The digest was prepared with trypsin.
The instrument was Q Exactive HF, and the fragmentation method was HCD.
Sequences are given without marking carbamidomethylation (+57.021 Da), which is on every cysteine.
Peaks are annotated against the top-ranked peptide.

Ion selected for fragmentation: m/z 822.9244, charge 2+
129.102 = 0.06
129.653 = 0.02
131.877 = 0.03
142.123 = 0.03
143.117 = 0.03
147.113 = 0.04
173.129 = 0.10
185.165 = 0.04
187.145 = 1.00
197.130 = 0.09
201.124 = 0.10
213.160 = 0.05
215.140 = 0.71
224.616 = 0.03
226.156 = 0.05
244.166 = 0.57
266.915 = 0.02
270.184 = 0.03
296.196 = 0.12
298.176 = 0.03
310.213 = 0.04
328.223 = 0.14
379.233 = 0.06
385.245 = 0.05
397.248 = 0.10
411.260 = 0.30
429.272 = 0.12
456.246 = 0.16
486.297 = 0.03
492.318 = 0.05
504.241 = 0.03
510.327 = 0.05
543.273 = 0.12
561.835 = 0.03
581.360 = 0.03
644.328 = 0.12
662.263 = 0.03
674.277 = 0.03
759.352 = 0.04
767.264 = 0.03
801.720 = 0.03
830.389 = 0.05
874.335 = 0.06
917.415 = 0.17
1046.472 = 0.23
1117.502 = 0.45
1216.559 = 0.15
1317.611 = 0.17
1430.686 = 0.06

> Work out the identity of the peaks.
147.113: y1 +K; 244.166: y2 +P; 456.246: y4 +PD; 543.273: y5 +S; 644.328: y6 +T; 759.352: y7 +D; 830.389: y8 +A; 917.415: y9 +S; 1046.472: y10 +E; 1117.502: y11 +A; 1216.559: y12 +V; 1317.611: y13 +T; 1430.686: y14 +L; 215.140: b2 +TI; 328.223: b3 +L; 429.272: b4 +T; 129.102: y1-18; 226.156: y2-18; 197.130: b2-18; 310.213: b3-18; 411.260: b4-18; 510.327: b5-18; 581.360: b6-18; 187.145: a2; 173.129: internal TV-28; 201.124: internal TV; 385.245: internal LTVA

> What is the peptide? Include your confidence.
#1 TILTVAESADTSPDPK 0.99

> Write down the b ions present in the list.
b2, b3 and b4.

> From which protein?
Vesicular-fusion protein SEC18 (SMACR_08261, A0A8S8ZSB8), residues 828 to 843.

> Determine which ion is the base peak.
The m/z 187.145 peak is a2, meaning the first 2 residues (TI), charge 1+, minus CO.